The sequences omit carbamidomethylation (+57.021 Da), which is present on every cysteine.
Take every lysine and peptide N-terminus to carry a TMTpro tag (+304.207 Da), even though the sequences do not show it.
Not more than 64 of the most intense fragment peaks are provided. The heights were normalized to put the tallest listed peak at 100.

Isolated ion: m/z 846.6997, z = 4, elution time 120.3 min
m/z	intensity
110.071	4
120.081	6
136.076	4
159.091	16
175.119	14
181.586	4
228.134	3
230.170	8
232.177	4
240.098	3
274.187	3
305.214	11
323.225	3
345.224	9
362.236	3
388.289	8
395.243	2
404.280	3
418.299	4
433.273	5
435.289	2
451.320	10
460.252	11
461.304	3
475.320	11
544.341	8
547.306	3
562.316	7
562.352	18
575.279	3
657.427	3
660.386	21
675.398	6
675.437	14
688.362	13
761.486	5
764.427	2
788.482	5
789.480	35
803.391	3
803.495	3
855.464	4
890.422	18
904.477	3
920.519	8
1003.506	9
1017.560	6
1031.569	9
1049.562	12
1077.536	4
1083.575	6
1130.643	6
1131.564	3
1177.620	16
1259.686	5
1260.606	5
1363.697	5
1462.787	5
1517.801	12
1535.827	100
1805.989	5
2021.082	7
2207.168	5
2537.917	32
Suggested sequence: GISLNMEQWSQLKEQISDIDDAVR
Assignment confidence: near certain, 99%
PTMs: only the fixed ones | Formula: C134[13C]14H241N35[15N]4O48S | Calculated monoisotopic mass: 3382.7688 Da | Matched intensity: 47% | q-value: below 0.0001 | Species: Mus musculus | Order not shown by the fragments: S10-Q11, L12-K13
Interpreted peaks: Imm-W (159.09), y1 (175.12), internal-LN (228.13), y2 (274.19), cleaved tag (305.21), y3 (345.22), b1 (362.24), y4 (460.25), b2 (475.32), b3-H2O (544.34), b3 (562.35), y5 (575.28), b4-H2O (657.43), b4 (675.44), y6 (688.36), a5 (761.49), b5 (789.48), y7 (803.39), internal-QLKE (803.50), y8 (890.42), b6 (920.52), y9 (1003.51), b7 (1049.56), y10 (1131.56), b8 (1177.62), y11 (1260.61), b9 (1363.70), y13 (1805.99), y15 (2021.08), y16 (2207.17)
Another precursor seems to contribute: QEIIQDLAAMVR, 2+, precursor 845.98. Ions: y5 (547.31), b2 (562.32), y6 (660.39), b3 (675.40), b4 (788.48), b6 (1031.57)

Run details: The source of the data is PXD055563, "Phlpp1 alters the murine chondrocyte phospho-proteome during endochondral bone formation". Species sampled: Mus musculus. Sample conditions: material: chondrocytes; extract: total protein (unenriched); fraction: 09. Proteins were proteolysed with trypsin. Run on Orbitrap Fusion Lumos.